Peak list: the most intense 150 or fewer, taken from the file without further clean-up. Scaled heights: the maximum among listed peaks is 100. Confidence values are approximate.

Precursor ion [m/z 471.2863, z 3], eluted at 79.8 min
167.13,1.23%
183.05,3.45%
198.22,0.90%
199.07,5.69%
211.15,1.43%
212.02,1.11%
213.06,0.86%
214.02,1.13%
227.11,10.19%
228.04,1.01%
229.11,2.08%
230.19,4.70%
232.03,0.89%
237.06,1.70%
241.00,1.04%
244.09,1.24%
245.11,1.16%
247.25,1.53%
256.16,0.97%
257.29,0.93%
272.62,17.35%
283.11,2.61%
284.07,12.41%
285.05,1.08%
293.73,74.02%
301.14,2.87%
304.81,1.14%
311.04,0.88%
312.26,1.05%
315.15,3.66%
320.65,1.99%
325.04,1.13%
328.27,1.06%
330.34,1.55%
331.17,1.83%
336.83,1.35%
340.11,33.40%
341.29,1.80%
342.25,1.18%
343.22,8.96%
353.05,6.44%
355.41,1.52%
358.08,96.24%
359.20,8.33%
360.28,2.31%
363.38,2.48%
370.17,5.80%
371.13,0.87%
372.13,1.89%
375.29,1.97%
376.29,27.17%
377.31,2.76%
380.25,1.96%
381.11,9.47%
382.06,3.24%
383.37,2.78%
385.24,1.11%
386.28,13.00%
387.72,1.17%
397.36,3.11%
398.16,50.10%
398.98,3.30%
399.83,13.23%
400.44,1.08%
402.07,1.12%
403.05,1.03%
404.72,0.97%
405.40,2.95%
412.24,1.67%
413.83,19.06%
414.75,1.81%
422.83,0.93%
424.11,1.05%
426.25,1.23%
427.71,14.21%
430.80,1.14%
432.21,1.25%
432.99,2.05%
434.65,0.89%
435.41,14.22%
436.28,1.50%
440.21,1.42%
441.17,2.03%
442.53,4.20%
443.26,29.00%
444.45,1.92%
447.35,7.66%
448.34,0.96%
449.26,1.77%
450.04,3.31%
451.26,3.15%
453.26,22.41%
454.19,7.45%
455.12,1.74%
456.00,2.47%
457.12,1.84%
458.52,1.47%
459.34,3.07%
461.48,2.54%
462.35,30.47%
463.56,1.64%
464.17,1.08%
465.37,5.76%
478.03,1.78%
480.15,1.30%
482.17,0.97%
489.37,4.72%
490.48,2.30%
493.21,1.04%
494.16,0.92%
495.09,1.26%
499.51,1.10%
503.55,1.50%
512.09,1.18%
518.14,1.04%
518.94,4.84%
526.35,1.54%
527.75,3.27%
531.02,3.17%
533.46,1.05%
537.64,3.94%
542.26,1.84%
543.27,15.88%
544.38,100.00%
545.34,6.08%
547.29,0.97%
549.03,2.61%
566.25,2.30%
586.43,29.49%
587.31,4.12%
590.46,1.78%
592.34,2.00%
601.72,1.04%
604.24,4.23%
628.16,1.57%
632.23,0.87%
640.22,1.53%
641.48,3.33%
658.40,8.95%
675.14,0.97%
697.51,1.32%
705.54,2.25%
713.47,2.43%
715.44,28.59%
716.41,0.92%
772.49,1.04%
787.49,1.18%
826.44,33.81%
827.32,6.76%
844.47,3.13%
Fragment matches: 376.29: y1; 489.37: y2; 586.43: y3; 293.73: y3(2+); 435.41: y5(2+); 358.08: b1; 543.27: b3; 826.44: b5; 413.83: b5(2+); 462.35: b6(2+); 453.26: b6-H2O(2+); 359.20: b1 M+1; 377.31: y1 M+1; 587.31: y3 M+1; 827.32: b5 M+1
Leading candidate: (+229.16)-QNAPWPLK(+229.16)
How sure: almost certain, 99%
Modified residues: a TMT 6/10/11-plex tag on the N-terminus and a TMT 6/10/11-plex tag on K8 | Formula: C61[13C]8H108N14[15N]2O15 | Monoisotopic mass: 1410.8389 Da | Bond coverage: 5 of 7 | From protein: Unconventional myosin-IXb (MYO9B, Q13459) | Residues: 1914-1921 | Taxon: Homo sapiens | Measured neutral mass: 1410.837 Da

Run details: The sample is from Homo sapiens. Sample details: fraction: 18. Peptides were generated by digestion with trypsin. Data were collected with CID fragmentation on Orbitrap Fusion Lumos. The fragment scans are low resolution (about ±0.5 m/z).